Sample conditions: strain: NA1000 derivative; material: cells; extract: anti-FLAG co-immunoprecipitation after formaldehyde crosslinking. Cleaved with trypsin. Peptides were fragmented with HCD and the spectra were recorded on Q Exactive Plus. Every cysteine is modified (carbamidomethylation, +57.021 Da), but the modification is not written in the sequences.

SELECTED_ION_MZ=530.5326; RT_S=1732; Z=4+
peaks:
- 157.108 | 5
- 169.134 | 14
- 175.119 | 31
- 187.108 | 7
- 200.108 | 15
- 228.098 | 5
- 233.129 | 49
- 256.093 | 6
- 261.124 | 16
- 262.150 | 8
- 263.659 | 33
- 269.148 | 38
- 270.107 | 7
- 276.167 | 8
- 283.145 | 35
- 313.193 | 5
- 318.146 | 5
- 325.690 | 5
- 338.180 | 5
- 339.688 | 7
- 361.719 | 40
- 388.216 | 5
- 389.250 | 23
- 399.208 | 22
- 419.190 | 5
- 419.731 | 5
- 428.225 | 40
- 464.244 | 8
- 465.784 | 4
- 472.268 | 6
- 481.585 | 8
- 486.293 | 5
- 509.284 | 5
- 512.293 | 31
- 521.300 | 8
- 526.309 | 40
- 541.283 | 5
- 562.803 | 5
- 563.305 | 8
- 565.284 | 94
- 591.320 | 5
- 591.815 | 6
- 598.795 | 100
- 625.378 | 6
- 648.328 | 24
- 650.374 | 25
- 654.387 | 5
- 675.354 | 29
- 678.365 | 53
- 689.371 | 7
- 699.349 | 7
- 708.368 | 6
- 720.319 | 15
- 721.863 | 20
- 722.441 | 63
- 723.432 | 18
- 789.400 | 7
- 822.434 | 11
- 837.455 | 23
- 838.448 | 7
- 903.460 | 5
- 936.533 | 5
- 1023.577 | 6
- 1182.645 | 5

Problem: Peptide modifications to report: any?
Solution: Negative.

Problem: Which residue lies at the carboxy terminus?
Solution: It is arginine (R).

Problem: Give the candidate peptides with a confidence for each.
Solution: VRGDHLPYGTSVDPVHITR
P(correct): 99%

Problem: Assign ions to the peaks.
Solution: {"y1": 175.119, "y2": 276.167, "y3": 389.250, "y4": 526.309, "y4++": 263.659, "y5": 625.378, "y6": 722.441, "y6++": 361.719, "y7": 837.455, "y8": 936.533, "y9++": 512.293, "y10++": 562.803, "y11++": 591.320, "b3": 313.193, "b4": 428.225, "b5": 565.284, "b5++": 283.145, "b6": 678.365, "b6++": 339.688, "b7++": 388.216, "b13++": 699.349, "y1-H2O": 157.108, "y4-NH3": 509.284, "a6": 650.374, "internal SV": 187.108, "internal PY-CO": 233.129, "internal PY": 261.124, "internal PYG": 318.146, "internal PYGT": 419.190}

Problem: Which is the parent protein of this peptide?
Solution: 2-isopropylmalate synthase (leuA, B8H607), residues 260 to 278.

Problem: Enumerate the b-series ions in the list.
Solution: b3, b4, b5, b6, b7 and b13.

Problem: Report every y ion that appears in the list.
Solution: y1, y2, y3, y4, y5, y6, y7, y8, y9, y10 and y11.

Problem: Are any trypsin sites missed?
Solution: 1 (after R2).